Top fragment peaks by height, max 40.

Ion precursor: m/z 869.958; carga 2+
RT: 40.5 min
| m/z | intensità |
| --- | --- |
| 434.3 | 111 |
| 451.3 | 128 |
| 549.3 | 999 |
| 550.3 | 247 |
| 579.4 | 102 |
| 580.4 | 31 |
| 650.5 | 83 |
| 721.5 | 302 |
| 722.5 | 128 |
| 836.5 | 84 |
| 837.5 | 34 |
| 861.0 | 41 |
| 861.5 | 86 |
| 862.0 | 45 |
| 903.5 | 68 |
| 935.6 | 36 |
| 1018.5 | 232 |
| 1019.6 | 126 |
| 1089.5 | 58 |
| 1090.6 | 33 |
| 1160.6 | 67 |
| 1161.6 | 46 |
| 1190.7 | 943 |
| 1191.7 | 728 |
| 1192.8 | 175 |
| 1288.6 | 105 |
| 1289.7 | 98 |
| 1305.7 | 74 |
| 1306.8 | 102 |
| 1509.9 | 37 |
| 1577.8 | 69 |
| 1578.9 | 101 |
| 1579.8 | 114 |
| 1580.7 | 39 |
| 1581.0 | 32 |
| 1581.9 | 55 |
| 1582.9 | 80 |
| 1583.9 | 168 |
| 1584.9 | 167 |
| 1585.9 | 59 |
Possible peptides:
#1 [+304.2071]-EDPQEDAAQK[+304.2071] 99%
Modifications: a TMTpro tag on the N-terminus and a TMTpro tag on K10 | Formula: C61[13C]14H121N15[15N]4O27 | Theoretical neutral mass: 1737.9030 Da | Intensity explained: 78% | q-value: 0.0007 | Protein match: Alpha-1-antitrypsin (LOC701220, A0A5F8ANV5) | Organism: Macaca mulatta | Specificity: one end was not made by the enzyme | Order not fixed by the main ion series: P3-E5
Assigned peaks: 434.3 b1; 451.3 y1; 549.3 b2; 550.3 b2 M+1; 579.4 y2; 580.4 y2 M+1; 650.5 y3; 721.5 y4; 722.5 y4 M+1; 836.5 y5; 837.5 y5 M+1; 861.0 precursor-H2O++; 903.5 b5; 1018.5 b6; 1019.6 b6 M+1; 1089.5 b7; 1090.6 b7 M+1; 1160.6 b8; 1161.6 b8 M+1; 1190.7 y8; 1191.7 y8 M+1; 1288.6 b9; 1289.7 b9 M+1; 1305.7 y9

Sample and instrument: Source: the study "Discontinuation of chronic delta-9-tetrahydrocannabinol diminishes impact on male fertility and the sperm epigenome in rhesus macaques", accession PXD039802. Derived from Macaca mulatta. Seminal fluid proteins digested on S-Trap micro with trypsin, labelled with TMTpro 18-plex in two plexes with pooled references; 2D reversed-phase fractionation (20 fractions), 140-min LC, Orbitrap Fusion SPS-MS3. Experimental condition: run type: fraction series; material: seminal fluid; mixed conditions: pre-THC, moderate THC, heavy THC and post-discontinuation samples plus pooled reference. Protease: trypsin. Acquisition was done on Orbitrap Fusion. Fragment masses are of low resolution, good to about 0.5 m/z.